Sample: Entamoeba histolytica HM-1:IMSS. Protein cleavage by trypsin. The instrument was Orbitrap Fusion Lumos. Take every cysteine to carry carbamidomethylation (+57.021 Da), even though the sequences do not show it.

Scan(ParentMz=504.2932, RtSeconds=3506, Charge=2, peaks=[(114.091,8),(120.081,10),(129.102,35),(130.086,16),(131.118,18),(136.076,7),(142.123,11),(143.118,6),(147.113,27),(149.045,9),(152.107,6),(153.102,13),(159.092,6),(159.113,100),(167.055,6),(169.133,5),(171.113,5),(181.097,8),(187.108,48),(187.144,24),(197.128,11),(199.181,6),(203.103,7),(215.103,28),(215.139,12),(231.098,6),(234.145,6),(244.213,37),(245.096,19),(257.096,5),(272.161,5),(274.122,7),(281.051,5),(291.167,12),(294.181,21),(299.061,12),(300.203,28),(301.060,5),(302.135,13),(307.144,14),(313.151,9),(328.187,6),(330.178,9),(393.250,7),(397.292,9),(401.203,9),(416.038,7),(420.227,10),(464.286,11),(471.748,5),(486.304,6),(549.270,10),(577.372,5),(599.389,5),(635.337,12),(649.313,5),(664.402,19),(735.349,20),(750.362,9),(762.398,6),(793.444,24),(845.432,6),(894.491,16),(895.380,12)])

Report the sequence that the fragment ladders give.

The neutral mass calculated from the precursor m/z 504.2932 and charge 2+ is 1006.572 Da.

From a start of water plus a proton (19.018), the y ions read from the C-terminal end:
y1 147.113: +128.095 = K
y2 294.181: +147.068 = F
y3 393.250: +99.069 = V
y4 464.286: +71.036 = A
y5 577.372: +113.086 = L/I
y6 664.402: +87.030 = S
y7 793.444: +129.042 = E
y8 894.491: +101.047 = T
Beyond the last y ion, up to the whole peptide (MH+): 113.09 = L/I

LTESIAVFK is the matched peptide, and its calculated mass is 1006.570 Da. The masses do not tell L from I, so that choice is not read from the ladders.

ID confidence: near certain
Annotation: 147.113 [y1] | 294.181 [y2] | 393.250 [y3] | 464.286 [y4] | 577.372 [y5] | 664.402 [y6] | 793.444 [y7] | 894.491 [y8] | 215.139 [b2] | 129.102 [y1-H2O] | 130.086 [y1-NH3] | 197.128 [b2-H2O] | 187.144 [a2] | 272.161 [int(SIA)] | 401.203 [int(ESIA)] | 120.081 [imm. F]
Further peaks fit a co-eluting peptide: LCWELCK, charge 2, m/z 504.74; its peaks: 274.122 [b2] | 307.144 [y2] | 420.227 [y3] | 549.270 [y4] | 735.349 [y5] | 895.380 [y6]